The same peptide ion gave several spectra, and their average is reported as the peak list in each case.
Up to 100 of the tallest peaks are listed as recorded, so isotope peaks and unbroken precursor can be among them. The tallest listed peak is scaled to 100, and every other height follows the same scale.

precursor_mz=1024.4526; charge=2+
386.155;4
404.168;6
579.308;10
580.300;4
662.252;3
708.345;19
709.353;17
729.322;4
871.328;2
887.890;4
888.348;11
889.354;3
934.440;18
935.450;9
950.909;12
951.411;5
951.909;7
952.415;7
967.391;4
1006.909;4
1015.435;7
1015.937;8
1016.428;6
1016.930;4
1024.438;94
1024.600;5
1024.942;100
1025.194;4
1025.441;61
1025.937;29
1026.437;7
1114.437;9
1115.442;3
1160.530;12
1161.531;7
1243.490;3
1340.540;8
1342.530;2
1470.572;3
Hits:
* KYTSVEPEPEPEEEQQE | 99%
Mods: none
Monoisotopic mass: 2046.8906 Da
Matched intensity: 92%
Order not shown by the fragments: K1-V5, P9-E10, P11-E12
Peak assignments:
y3 404.168
y5 662.252
y7 888.348
y9 1114.437
y10 1243.490
y11 1340.540
b5 579.308
b6 708.345
b8 934.440
b10 1160.530
b16(2+) 950.909
y3-H2O 386.155
y7-NH3 871.328
prec-H2O(2+) 1015.435
prec(2+) 1024.438
b6 M+1 709.353
y7 M+1 889.354
b8 M+1 935.450
b16(2+) M+1 951.411
b16(2+) M+2 951.909
b16(2+) M+3 952.415
prec-H2O(2+) M+1 1015.937
prec-H2O(2+) M+2 1016.428
prec-H2O(2+) M+3 1016.930
prec(2+) M+1 1024.942
prec(2+) M+2 1025.441
prec(2+) M+3 1025.937
y9 M+1 1115.442
b10 M+1 1161.531

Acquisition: The sample was sourced from Zea mays. MS/MS fragmentation: CID.